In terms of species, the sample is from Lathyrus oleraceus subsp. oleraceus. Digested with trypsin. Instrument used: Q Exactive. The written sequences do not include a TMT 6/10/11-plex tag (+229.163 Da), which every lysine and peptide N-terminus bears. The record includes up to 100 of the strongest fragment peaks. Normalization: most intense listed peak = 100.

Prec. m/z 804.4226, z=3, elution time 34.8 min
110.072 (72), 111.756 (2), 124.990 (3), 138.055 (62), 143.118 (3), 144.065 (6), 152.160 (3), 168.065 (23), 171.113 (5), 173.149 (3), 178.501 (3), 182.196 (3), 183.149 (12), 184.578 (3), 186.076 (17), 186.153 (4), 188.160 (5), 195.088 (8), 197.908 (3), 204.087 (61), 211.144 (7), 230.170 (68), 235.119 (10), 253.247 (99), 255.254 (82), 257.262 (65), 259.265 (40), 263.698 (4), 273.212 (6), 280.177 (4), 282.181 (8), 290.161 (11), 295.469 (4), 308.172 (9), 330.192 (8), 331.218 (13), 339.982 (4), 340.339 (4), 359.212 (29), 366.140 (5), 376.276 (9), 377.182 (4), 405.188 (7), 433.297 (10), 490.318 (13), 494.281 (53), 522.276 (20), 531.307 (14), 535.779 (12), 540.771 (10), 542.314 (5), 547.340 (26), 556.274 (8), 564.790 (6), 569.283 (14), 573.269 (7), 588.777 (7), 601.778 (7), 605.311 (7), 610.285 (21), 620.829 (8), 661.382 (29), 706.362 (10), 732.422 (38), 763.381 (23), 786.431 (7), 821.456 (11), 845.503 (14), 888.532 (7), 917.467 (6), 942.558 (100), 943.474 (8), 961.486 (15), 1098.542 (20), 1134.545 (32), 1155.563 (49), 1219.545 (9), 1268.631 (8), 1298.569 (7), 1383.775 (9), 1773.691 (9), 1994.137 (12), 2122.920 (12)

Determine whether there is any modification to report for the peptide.
Yep: oxidation on M3.

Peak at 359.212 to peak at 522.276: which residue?
The residue mass of tyrosine (Y) is 163.063, which matches the gap of 163.064.

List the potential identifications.
EYM[+15.9949]TGPTHGIHPLANGGGK (confidence 98%)

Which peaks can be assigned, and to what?
942.558 [y8], 110.072 [imm. H], 230.170 [cleaved tag], 494.281 [a2], 1155.563 [b9-CH4SO], 732.422 [y6], 359.212 [b1], 661.382 [y5], 547.340 [y4], 763.381 [b5-CH4SO], 610.285 [b9 2+], 522.276 [b2], 1098.542 [b8-CH4SO], 961.486 [b7-CH4SO], 845.503 [y7], 490.318 [y3], 331.218 [a1], 821.456 [y15 2+], 433.297 [y2], 706.362 [b4-CH4SO], 308.172 [int. HGI], 376.276 [y1], 282.181 [int. PLA], 605.311 [b3-CH4SO]

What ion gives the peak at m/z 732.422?
That peak, m/z 732.422, is y6: the last 6 residues (ANGGGK), charge 1+.

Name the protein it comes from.
Oil body-associated protein 1A (KIW84_052913, A0A9D4WRN6, Pisum sativum), residues 196 to 214.

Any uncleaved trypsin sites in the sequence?
Count: 0.